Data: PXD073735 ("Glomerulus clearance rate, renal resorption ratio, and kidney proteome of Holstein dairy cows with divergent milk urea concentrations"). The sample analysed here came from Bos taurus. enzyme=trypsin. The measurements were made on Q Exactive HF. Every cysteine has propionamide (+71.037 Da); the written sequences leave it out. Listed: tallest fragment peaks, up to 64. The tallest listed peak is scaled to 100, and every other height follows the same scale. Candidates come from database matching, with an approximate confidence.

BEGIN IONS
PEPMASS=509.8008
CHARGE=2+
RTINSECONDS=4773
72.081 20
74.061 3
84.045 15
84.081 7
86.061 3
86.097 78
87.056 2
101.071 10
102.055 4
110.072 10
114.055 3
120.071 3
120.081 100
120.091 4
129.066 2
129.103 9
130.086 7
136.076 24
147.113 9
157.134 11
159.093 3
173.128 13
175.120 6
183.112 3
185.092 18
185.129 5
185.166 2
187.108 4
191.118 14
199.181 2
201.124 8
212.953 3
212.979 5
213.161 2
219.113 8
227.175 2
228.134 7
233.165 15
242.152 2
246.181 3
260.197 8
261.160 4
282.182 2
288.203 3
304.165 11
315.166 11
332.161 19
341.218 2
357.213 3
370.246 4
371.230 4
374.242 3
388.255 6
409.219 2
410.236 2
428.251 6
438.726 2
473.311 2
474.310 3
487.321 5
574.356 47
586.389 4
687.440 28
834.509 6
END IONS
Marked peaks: 147.113 is y1, 260.197 is y2, 388.255 is y3, 487.321 is y4, 574.356 is y5, 687.440 is y6, 834.509 is y7, 114.055 is b1, 185.092 is b2, 332.161 is b3, 129.103 is y1-18, 130.086 is y1-17, 370.246 is y3-18, 371.230 is y3-17, 86.061 is a1, 304.165 is a3, 173.128 is int IS-28, 183.112 is int IS-18, 187.108 is int SV, 191.118 is int AF-28, 201.124 is int IS, 219.113 is int AF, 228.134 is int VQ, 233.165 is int FI-28, 242.152 is int QL, 261.160 is int FI, 315.166 is int SVQ, 341.218 is int VQL, 428.251 is int ISVQ, 72.081 is immonium V, 84.045 is immonium Q-17, 84.081 is immonium K-17, 86.097 is immonium L/I, 101.071 is immonium Q, 120.081 is immonium F
Candidate sequences:
  [Acetyl]-AAFISVQLK | secure, 99%
Chemical formula: C48H79N11O13; Theoretical neutral mass: 1017.5859 Da; Precursor error: +1.1 ppm; Explained intensity: 81%; Source protein: Programmed cell death 6-interacting protein (PDCD6IP, E1BKM4); Location: 2-10; Order not fixed by the main ion series: none